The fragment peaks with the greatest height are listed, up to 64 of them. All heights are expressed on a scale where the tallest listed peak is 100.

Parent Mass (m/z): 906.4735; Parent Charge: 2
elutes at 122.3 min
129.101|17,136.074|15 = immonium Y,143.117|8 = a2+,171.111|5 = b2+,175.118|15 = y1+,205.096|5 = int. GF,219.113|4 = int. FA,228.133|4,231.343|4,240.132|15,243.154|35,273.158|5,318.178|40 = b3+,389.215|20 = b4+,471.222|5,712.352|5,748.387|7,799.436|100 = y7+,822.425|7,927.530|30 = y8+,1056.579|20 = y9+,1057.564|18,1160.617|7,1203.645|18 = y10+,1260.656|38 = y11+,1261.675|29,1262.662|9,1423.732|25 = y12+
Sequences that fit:
* GIFAYGFEKPSAIQQR	0.99
Theoretical neutral mass: 1810.9366 Da
Precursor error: -2.3 ppm
Share of listed intensity explained: 67%
Backbone bonds with an ion: 9 of 15
Neutral mass: 1810.932 Da
Residues whose order the peaks leave open: G1-I2, P10-Q15

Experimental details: Conditions of this sample: organism: marine phytoplankton community (marine metagenome); material: seawater particulate biomass on GFF filter; setting: coastal Antarctic surface ocean, shipboard incubation. enzyme=trypsin. The data come from Orbitrap Fusion.